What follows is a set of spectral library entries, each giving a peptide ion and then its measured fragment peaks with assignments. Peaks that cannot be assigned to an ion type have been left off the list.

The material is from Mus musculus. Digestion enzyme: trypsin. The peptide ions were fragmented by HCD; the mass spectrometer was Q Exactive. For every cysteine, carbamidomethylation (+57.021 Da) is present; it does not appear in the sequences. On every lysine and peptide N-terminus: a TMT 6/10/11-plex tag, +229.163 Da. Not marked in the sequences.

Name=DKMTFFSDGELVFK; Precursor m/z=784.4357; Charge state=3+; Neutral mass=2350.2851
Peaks
102.055   1.6 [Imm-E]
120.081   25.8 [Imm-F]
173.056   1.8 [int. DG]
187.072   4.7 [int. GE]
215.140   1.8 [int. EL-CO]
230.170   100.0 [tag ion]
243.134   3.7 [int. EL]
300.156   4.6 [int. GEL]
302.099   4.9 [int. DGE]
345.197   25.0 [b1]
351.732   8.2 [b2++]
359.249   3.3 [y1-NH3]
376.276   71.3 [y1]
417.251   12.4 [b3++]
458.771   9.2 [b4-H2O++]
467.776   32.0 [b4++]
523.345   97.7 [y2]
532.304   4.2 [b5-H2O++]
541.310   29.2 [b5++]
614.844   24.6 [b6++]
622.413   42.1 [y3]
649.350   1.7 [b7-H2O++]
649.852   2.9 [b7-NH3++]
658.359   9.7 [b7++]
702.455   3.3 [b2]
706.868   6.1 [b8-H2O++]
715.874   48.1 [b8++]
735.498   17.9 [y4]
744.383   20.9 [b9++]
799.901   4.4 [b10-H2O++]
805.502   3.1 [a3]
808.906   44.3 [b10++]
833.496   5.1 [b3]
865.449   8.7 [b11++]
916.535   2.7 [b4-H2O]
921.562   20.0 [y6]
934.546   6.5 [b4]
1036.588   1.8 [y7]
1053.613   4.0 [a5]
1081.609   4.1 [b5]
1123.618   4.7 [y8]
1270.689   1.8 [y9]
1430.733   4.2 [b8]
$$$$
How sure: 99%